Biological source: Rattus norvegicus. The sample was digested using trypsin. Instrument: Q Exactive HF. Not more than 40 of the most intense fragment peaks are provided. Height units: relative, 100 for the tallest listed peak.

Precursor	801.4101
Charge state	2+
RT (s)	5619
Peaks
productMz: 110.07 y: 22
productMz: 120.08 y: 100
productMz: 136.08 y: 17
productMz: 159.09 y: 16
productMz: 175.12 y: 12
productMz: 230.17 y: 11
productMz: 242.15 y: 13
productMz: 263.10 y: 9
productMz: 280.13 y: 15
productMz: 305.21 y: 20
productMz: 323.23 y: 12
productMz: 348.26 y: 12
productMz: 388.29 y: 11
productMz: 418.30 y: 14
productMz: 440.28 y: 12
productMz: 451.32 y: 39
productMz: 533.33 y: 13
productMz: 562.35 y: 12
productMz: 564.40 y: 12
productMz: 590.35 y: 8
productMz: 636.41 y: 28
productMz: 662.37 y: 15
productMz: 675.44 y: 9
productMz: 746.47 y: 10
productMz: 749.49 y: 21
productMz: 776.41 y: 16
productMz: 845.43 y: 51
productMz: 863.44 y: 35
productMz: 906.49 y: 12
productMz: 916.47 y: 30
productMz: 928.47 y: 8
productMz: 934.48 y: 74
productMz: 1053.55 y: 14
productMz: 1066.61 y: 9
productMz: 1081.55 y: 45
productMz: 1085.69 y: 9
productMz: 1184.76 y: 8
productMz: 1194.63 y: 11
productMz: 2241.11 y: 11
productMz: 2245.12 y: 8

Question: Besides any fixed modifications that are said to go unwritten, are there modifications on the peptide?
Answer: Yes. Modification list: a TMTpro tag on the N-terminus.

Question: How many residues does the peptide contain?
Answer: It has 11 residues.

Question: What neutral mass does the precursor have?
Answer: With 1.00728 as the proton mass, (m/z − 1.00728) × 2 = 1600.806 Da.

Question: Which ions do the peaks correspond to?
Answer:
120.08 → imm. F
242.15 → int. LQ
263.10 → y2-NH3
280.13 → y2
305.21 → whole tag
418.30 → b1
533.33 → b2
662.37 → b3
776.41 → b4
845.43 → b5-H2O
863.44 → b5
906.49 → a6
916.47 → b6-H2O
934.48 → b6
1053.55 → a7
1081.55 → b7
1194.63 → b8

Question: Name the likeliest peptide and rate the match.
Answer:
1. [+304.2071]-LDENSAFLQFN [near certain]

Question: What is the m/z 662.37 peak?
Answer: Peak at m/z 662.37, assigned b3: the first 3 residues (LDE), charge 1+.

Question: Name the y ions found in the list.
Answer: y2.